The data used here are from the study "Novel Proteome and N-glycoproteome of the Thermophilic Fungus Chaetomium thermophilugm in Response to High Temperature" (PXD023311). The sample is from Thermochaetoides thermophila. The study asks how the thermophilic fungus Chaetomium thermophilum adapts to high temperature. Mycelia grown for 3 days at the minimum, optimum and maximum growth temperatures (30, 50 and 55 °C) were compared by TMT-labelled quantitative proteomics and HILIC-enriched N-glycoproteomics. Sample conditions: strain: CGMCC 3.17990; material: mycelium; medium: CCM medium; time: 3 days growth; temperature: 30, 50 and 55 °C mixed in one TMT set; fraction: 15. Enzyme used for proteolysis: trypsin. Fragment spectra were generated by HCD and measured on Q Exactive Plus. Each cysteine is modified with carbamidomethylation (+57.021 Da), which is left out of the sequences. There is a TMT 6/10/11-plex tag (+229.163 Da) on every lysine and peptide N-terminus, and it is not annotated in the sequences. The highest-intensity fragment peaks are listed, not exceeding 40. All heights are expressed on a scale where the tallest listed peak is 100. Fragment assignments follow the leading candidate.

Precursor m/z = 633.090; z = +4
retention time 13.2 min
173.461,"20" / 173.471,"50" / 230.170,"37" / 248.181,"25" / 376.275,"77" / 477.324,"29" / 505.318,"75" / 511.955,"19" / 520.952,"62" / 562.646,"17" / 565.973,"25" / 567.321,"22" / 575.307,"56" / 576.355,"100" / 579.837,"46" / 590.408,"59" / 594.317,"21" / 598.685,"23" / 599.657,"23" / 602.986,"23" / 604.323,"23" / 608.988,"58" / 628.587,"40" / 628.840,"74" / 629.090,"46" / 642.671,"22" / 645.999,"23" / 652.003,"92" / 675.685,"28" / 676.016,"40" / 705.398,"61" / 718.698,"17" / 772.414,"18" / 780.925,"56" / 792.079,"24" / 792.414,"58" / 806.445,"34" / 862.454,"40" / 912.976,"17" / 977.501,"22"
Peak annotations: 230.170 intact tag, 376.275 y1, 505.318 y2, 520.952 b9+++, 567.321 b5-NH3++, 575.307 b10+++, 576.355 y3, 608.988 b11+++, 628.587 parent-H2O++++, 628.840 parent-NH3++++, 629.090 parent-NH3++++ iso1, 652.003 b12+++, 675.685 b13+++, 676.016 b13+++ iso1, 705.398 y4, 718.698 b14+++, 772.414 b9-NH3++, 780.925 b9++, 806.445 y5, 862.454 b10++, 912.976 b11++, 977.501 b12++
Rank 1: DREYKPPSEYTEAEK 0.90
Mods: only the fixed ones | Share of listed intensity explained: 67% | Protein's organism: Chaetomium thermophilum | Observed mass: 2528.331 Da | Order not shown by the fragments: D1-E9